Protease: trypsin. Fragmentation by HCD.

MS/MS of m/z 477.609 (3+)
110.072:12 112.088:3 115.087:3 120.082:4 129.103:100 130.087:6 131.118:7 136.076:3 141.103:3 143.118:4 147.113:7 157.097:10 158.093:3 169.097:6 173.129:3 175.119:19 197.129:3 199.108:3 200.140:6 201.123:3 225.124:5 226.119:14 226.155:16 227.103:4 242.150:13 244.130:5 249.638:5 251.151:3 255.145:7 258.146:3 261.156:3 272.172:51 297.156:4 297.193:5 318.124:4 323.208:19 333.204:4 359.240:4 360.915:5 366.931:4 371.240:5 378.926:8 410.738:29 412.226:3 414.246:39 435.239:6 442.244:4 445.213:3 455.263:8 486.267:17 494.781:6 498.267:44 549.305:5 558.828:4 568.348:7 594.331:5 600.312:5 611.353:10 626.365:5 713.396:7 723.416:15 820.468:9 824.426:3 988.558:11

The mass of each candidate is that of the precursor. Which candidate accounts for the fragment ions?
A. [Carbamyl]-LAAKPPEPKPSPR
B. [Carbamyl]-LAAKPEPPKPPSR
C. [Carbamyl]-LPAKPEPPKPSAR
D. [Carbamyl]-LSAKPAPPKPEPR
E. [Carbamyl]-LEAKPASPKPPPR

Choice D ([Carbamyl]-LSAKPAPPKPEPR). Matches (b and y ions) = 3 for A, 2 for B, 2 for C, 14 for D and 3 for E.

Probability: 99%
Interpreted peaks: imm. R-NH3 at 112.088 | a1 at 129.103 | PA-CO internal at 141.103 | b1 at 157.097 | y1-NH3 at 158.093 | PA internal at 169.097 | y1 at 175.119 | PE-CO internal at 199.108 | AK internal at 200.140 | b2-H2O at 226.119 | KP internal at 226.155 | PE internal at 227.103 | b2 at 244.130 | y4²⁺ at 249.638 | y2-NH3 at 255.145 | y2 at 272.172 | b3-H2O at 297.156 | AKP internal at 297.193 | PPK internal at 323.208 | y7²⁺ at 410.738 | y9-NH3²⁺ at 486.267 | y9²⁺ at 494.781 | y4 at 498.267 | PPKPE internal at 549.305 | y10²⁺ at 558.828 | b6-NH3 at 594.331 | b6 at 611.353 | y5 at 626.365 | y6 at 723.416 | y7 at 820.468 | y9 at 988.558